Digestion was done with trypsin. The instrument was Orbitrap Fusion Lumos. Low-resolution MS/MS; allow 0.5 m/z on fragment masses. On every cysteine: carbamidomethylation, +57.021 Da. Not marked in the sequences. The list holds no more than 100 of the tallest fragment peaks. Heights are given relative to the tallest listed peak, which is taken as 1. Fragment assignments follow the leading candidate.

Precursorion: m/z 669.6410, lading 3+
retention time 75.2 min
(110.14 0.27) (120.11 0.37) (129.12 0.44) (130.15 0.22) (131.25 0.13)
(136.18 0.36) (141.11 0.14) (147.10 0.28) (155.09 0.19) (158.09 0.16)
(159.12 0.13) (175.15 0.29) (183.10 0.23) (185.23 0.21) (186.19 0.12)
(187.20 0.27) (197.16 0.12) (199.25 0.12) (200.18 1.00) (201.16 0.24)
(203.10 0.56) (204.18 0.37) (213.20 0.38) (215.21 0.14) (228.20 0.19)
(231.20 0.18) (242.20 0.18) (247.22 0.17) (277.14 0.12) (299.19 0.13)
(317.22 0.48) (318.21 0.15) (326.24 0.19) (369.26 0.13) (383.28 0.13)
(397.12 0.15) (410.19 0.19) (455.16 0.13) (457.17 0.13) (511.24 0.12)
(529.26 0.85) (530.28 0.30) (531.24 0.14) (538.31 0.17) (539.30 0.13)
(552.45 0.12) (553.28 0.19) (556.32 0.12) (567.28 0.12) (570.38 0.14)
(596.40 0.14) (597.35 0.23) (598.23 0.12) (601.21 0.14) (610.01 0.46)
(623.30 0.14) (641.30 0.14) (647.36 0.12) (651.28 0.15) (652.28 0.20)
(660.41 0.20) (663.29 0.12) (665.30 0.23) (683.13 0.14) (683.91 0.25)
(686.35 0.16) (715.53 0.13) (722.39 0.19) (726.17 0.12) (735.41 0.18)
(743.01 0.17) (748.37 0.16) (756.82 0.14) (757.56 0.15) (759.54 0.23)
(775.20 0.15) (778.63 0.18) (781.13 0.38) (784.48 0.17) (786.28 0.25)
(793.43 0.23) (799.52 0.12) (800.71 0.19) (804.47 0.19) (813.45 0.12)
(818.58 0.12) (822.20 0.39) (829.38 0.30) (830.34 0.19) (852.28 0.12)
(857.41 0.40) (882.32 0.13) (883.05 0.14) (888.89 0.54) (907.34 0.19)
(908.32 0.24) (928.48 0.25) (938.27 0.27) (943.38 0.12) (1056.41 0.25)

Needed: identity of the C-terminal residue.
Residue: arginine (R).

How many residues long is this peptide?
It has 17 residues.

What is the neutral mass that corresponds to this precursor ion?
The expression (m/z − 1.00728) × 3 evaluates to 2005.901 Da.

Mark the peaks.
175.15: y1 +R, 623.30: y5, 852.28: y7 +ND, 1056.41: y9 +GF, 529.26: y9²⁺, 597.35: y10²⁺ +H, 735.41: y12²⁺ +FE, 888.89: y15²⁺ +GYS, 231.20: b2 +MV, 538.31: b5 +GYS, 213.20: b2-H2O, 203.10: a2, 110.14: imm(H), 120.11: imm(F), 136.18: imm(Y)

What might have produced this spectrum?
#1 MVGYSFEHGFNDTFTVR 99%

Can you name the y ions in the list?
y1, y5, y7, y9, y10, y12 and y15.

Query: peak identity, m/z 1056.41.
m/z 1056.41 = y9; the last 9 residues (GFNDTFTVR), charge 1+.